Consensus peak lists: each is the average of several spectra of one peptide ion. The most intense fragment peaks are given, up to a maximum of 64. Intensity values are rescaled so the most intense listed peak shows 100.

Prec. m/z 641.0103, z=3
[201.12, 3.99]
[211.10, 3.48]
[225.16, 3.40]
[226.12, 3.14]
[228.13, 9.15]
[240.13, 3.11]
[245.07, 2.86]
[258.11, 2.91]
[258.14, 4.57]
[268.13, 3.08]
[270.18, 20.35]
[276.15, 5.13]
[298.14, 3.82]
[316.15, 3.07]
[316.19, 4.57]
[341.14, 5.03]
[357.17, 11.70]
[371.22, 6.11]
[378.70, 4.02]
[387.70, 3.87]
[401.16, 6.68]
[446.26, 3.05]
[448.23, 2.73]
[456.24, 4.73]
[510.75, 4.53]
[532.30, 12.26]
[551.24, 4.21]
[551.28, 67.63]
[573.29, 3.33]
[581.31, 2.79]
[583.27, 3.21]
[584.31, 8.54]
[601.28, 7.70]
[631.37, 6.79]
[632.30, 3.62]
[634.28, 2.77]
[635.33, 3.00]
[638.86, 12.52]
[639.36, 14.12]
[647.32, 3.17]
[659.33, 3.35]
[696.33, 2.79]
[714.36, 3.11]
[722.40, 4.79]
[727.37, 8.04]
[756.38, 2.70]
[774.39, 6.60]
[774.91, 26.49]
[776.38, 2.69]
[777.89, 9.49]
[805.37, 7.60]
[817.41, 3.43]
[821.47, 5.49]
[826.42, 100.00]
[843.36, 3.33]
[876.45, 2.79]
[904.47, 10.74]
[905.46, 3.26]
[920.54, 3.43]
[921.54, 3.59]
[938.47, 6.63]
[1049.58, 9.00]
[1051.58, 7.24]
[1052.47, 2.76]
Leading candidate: LGVPTSDSLLYKEELEK
Confidence: very strong
Theoretical neutral mass: 1920.0092 Da
Explained intensity: 53%
Bonds covered: 8 of 16
Peak labels:
[201.12, 3.99] = unassigned
[211.10, 3.48] = unassigned
[225.16, 3.40] = unassigned
[226.12, 3.14] = unassigned
[228.13, 9.15] = unassigned
[240.13, 3.11] = unassigned
[245.07, 2.86] = unassigned
[258.11, 2.91] = unassigned
[258.14, 4.57] = y2-H2O
[268.13, 3.08] = unassigned
[270.18, 20.35] = b3
[276.15, 5.13] = y2
[298.14, 3.82] = int DSL-H2O
[316.15, 3.07] = int DSL
[316.19, 4.57] = unassigned
[341.14, 5.03] = unassigned
[357.17, 11.70] = unassigned
[371.22, 6.11] = y3-H2O
[378.70, 4.02] = unassigned
[387.70, 3.87] = unassigned
[401.16, 6.68] = int PTSD
[446.26, 3.05] = unassigned
[448.23, 2.73] = unassigned
[456.24, 4.73] = unassigned
[510.75, 4.53] = unassigned
[532.30, 12.26] = unassigned
[551.24, 4.21] = unassigned
[551.28, 67.63] = y14³⁺
[573.29, 3.33] = unassigned
[581.31, 2.79] = unassigned
[583.27, 3.21] = unassigned
[584.31, 8.54] = y15³⁺
[601.28, 7.70] = int PTSDSL
[631.37, 6.79] = unassigned
[632.30, 3.62] = unassigned
[634.28, 2.77] = unassigned
[635.33, 3.00] = precursor-NH3³⁺
[638.86, 12.52] = unassigned
[639.36, 14.12] = unassigned
[647.32, 3.17] = y5
[659.33, 3.35] = unassigned
[696.33, 2.79] = unassigned
[714.36, 3.11] = unassigned
[722.40, 4.79] = unassigned
[727.37, 8.04] = y12²⁺
[756.38, 2.70] = unassigned
[774.39, 6.60] = unassigned
[774.91, 26.49] = unassigned
[776.38, 2.69] = unassigned
[777.89, 9.49] = y13²⁺
[805.37, 7.60] = unassigned
[817.41, 3.43] = y14-H2O²⁺
[821.47, 5.49] = unassigned
[826.42, 100.00] = y14²⁺
[843.36, 3.33] = unassigned
[876.45, 2.79] = unassigned
[904.47, 10.74] = y16²⁺
[905.46, 3.26] = unassigned
[920.54, 3.43] = unassigned
[921.54, 3.59] = unassigned
[938.47, 6.63] = y7
[1049.58, 9.00] = unassigned
[1051.58, 7.24] = unassigned
[1052.47, 2.76] = unassigned

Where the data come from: Taxon: Zea mays. Fragmentation technique: CID.